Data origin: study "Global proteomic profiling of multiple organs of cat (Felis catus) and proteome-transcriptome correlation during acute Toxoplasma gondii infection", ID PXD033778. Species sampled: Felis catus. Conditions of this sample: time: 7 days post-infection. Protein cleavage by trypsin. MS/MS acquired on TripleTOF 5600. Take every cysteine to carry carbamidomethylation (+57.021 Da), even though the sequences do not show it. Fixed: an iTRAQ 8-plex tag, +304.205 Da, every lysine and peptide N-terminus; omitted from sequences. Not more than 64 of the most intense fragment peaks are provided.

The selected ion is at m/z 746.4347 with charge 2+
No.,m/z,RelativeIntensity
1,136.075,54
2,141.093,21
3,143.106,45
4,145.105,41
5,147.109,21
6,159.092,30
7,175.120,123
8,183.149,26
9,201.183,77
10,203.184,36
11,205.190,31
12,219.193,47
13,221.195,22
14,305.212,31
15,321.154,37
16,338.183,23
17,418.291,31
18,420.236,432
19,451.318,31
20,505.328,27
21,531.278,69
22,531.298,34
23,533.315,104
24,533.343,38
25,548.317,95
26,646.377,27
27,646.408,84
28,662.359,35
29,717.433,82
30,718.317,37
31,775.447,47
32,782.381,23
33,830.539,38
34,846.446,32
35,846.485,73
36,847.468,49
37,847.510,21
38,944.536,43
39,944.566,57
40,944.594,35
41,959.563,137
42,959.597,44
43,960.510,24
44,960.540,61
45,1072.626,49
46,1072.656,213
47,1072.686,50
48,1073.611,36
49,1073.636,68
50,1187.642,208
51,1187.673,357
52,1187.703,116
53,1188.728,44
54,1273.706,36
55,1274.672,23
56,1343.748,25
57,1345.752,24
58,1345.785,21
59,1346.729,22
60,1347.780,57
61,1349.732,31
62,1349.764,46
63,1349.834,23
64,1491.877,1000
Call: DIIALNPLYR (90%)
Modified residues: only the fixed ones
Chemical formula: C62[13C]7H114N17[15N]O18
Theoretical neutral mass: 1490.8764 Da
Precursor mass error: -14.4 ppm
Explained intensity: 55%
Cleavages seen: 8 of 9
Protein: Lon protease homolog, mitochondrial (LONP1, A0ABI7ZML1)
Residues: 303-312
Stretches of unproven order: P7-L8
Assignments: 175.120 is y1 | 338.183 is y2 | 548.317 is y4 | 662.359 is y5 | 775.447 is y6 | 846.485 is y7 | 959.563 is y8 | 1072.656 is y9 | 420.236 is b1 | 533.315 is b2 | 646.408 is b3 | 717.433 is b4 | 830.539 is b5 | 944.566 is b6 | 321.154 is y2-NH3 | 531.298 is y4-NH3 | 505.328 is a2 | 1491.877 is p | 136.075 is imm(Y) | 305.212 is intact tag